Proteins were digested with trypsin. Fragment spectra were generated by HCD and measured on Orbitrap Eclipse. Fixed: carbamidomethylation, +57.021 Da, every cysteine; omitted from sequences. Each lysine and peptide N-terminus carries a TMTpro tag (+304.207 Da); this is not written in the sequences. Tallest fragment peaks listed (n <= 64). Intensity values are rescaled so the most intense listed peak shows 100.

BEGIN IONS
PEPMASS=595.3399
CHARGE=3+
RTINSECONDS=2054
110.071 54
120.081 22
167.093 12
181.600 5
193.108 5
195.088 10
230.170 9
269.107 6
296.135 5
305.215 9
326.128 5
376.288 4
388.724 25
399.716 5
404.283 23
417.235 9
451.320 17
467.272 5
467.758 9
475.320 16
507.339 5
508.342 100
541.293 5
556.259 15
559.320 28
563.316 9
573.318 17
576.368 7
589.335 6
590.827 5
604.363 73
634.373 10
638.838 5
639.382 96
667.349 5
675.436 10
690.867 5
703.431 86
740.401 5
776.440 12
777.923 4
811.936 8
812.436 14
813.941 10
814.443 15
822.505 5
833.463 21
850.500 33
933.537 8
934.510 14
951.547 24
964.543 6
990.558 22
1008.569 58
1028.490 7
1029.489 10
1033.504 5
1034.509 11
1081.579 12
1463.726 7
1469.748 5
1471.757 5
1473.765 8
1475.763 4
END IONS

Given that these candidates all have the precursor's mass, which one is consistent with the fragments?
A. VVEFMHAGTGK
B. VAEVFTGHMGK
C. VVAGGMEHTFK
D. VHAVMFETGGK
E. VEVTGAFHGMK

(B)
b and y ions with a match: 6 for A, 23 for B, 4 for C, 6 for D and 9 for E.

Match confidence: 99%
Annotated peaks: y_1 at 451.320, y_2 at 508.342, y_3 at 639.382, y_4 at 776.440, y_4^2 at 388.724, y_5 at 833.463, y_5^2 at 417.235, y_6 at 934.510, y_6^2 at 467.758, y_7 at 1081.579, y_7^2 at 541.293, y_8^2 at 590.827, y_10^2 at 690.867, b_1 at 404.283, b_2 at 475.320, b_3 at 604.363, b_4 at 703.431, b_5 at 850.500, b_6 at 951.547, b_7 at 1008.569, b_8^2 at 573.318, b_9^2 at 638.838, b_10^2 at 667.349, b_6-H2O at 933.537, b_7-H2O at 990.558, a_1 at 376.288, a_3 at 576.368, a_4 at 675.436, a_5 at 822.505, precursor-H2O^3 at 589.335, internal GH-CO at 167.093, internal GH at 195.088, internal HM at 269.107, internal TGH at 296.135, internal GHM at 326.128, imm(H) at 110.071, imm(F) at 120.081, cleaved tag at 305.215